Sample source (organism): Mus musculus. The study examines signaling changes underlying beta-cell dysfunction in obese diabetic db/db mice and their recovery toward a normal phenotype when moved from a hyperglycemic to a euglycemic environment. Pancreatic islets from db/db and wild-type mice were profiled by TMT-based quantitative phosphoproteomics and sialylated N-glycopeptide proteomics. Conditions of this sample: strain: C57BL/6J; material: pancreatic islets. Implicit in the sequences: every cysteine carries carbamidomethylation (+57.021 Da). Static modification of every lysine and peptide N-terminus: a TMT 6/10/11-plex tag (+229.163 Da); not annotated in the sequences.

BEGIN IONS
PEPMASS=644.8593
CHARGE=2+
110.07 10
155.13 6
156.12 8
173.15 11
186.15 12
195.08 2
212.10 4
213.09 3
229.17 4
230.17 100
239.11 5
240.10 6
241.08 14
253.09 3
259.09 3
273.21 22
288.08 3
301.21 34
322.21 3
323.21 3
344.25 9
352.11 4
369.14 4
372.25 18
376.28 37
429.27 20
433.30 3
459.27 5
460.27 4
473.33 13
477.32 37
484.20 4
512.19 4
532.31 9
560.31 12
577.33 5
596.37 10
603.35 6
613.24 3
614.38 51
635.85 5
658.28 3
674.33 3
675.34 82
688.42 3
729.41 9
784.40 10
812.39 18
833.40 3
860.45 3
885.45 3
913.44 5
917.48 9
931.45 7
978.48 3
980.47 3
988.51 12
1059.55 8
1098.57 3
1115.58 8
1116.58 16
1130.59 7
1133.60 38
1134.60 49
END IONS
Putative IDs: {"AAGMN[Deamidated]HTK": "99%"}
Formula: C49[13C]8H95N13[15N]2O16S
Explained intensity: 65%
Organism: Mus musculus
Measured neutral mass: 1287.704 Da
Residues whose order the peaks leave open: none
Ion assignments:
| m/z | ion |
|---|---|
| 230.17 | intact tag |
| 675.34 | b5 |
| 614.38 | y3 |
| 376.28 | y1 |
| 477.32 | y2 |
| 301.21 | b1 |
| 273.21 | a1 |
| 429.27 | b3 |
| 372.25 | b2 |
| 812.39 | b6 |
| 560.31 | b4 |
| 988.51 | y7 |
| 110.07 | Imm-H |
| 784.40 | a6 |
| 596.37 | y3-H2O |
| 532.31 | a4 |
| 344.25 | a2 |
| 917.48 | y6 |
| 729.41 | y4 |
| 635.85 | precursor-H2O++ |
| 239.11 | internal-HT |
| 913.44 | b7 |
| 885.45 | a7 |
| 860.45 | y5 |
| 253.09 | internal-N[Deamidated]H |